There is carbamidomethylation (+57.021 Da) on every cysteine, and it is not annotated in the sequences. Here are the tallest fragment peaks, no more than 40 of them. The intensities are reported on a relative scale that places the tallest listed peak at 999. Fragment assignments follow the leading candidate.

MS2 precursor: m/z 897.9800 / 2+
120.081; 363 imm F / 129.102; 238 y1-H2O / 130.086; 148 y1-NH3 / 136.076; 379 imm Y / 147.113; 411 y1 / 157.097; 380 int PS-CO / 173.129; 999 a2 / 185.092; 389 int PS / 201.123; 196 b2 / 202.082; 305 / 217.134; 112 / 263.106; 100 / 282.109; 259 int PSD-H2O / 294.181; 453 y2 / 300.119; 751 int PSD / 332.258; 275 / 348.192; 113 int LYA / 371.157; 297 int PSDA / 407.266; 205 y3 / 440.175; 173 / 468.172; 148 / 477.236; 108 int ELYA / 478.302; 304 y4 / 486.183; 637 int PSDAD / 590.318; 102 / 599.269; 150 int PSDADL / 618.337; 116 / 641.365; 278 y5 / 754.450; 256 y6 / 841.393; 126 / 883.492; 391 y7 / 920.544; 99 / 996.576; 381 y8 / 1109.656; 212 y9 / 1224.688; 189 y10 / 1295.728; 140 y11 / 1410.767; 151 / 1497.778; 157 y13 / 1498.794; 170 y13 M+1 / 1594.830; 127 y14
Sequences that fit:
1. SLPSDADLLELYALFK (confidence 0.99)
Modified residues: none
Elemental formula: C84H131N17O26
Error: +0.2 ppm
Bonds covered: 13 of 15
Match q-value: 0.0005

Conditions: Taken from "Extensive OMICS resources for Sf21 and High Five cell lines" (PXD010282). The study covers Spodoptera frugiperda and Trichoplusia ni. Sample conditions: strain: Sf21; material: cells; extract: tryptic peptides, high pH reversed-phase prefractionated; method: MaxQuant Andromeda peak list, HCD FTMS. The protease used was trypsin. Peaks come from MaxQuant's processed lists, in which most multiply charged fragments are given as 1+.